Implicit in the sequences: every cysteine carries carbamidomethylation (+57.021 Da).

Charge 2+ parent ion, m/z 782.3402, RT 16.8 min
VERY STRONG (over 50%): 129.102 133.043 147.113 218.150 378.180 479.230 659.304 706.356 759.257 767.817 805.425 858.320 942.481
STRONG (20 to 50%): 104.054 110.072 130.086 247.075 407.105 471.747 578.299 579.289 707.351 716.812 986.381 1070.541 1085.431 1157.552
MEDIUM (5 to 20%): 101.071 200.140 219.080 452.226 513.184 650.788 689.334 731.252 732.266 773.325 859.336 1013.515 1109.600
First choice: MDCSGAHVQVTCAK - 99%
PTMs: only the fixed ones | Theoretical neutral mass: 1562.6640 Da | Intensity explained: 85% | Cleavages seen: 13 of 13 | Measured neutral mass: 1562.666 Da | Order taken from the database: none
Peaks accounted for: 101.071: Imm-Q, 104.054: Imm-M, 110.072: Imm-H, 129.102: y1-H2O, 130.086: y1-NH3, 133.043: Imm-C(cam), 147.113: y1, 200.140: y2-H2O, 218.150: y2, 219.080: a2, 247.075: b2, 378.180: y3, 407.105: b3, 471.747: y8++, 479.230: y4, 578.299: y5, 579.289: y11++, 650.788: y12-NH3++, 659.304: y12++, 689.334: y6-NH3, 706.356: y6, 716.812: y13++, 759.257: b7, 773.325: parent-H2O++, 805.425: y7, 858.320: b8, 942.481: y8, 986.381: b9, 1013.515: y9, 1070.541: y10

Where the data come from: Sample source (organism): Homo sapiens. Experimental condition: material: ejaculated spermatozoa. Digestion was done with trypsin. The method of fragmentation was HCD.